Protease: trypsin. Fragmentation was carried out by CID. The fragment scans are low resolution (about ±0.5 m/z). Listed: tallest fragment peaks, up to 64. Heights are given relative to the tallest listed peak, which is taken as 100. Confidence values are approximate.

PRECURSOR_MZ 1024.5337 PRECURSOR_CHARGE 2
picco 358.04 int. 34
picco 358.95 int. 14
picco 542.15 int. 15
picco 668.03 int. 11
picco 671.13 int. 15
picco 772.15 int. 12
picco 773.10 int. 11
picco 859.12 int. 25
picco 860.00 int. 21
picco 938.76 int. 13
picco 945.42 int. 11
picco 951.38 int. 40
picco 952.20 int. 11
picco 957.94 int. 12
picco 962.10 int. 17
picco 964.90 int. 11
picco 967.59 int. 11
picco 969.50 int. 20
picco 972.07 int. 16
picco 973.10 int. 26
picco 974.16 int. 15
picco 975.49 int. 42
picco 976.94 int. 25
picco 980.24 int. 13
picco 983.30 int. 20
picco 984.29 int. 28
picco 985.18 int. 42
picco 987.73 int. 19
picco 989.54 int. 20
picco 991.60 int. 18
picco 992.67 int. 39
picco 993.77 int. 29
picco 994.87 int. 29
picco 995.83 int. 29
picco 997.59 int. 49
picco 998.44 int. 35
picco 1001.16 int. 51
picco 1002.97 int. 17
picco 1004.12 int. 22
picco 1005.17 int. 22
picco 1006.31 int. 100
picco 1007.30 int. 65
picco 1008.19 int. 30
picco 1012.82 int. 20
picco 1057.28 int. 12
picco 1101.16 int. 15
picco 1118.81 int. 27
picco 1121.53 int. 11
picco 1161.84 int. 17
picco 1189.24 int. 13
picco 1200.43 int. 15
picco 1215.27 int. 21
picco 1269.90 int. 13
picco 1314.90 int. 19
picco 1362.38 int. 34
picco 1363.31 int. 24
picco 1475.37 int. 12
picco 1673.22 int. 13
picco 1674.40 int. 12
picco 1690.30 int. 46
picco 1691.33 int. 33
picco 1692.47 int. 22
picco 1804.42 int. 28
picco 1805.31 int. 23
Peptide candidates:
1) SDLLGSLFNELSTEAINPK: fairly high
Formula: C90H146N22O32
Calculated mass: 2047.0474 Da
Precursor mass error: +2.7 ppm
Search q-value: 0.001
Residues whose order the peaks leave open: S1-S6, E10-L11, A15-I16, N17-K19
Peak assignments:
  358.04 y(3)+
  542.15 y(5)+
  668.03 b(7)-H2O+
  671.13 y(6)+
  772.15 y(7)+
  859.12 y(8)+
  1101.16 y(10)+
  1189.24 b(11)+
  1215.27 y(11)+
  1362.38 y(12)+
  1363.31 y(12)+ M+1
  1475.37 y(13)+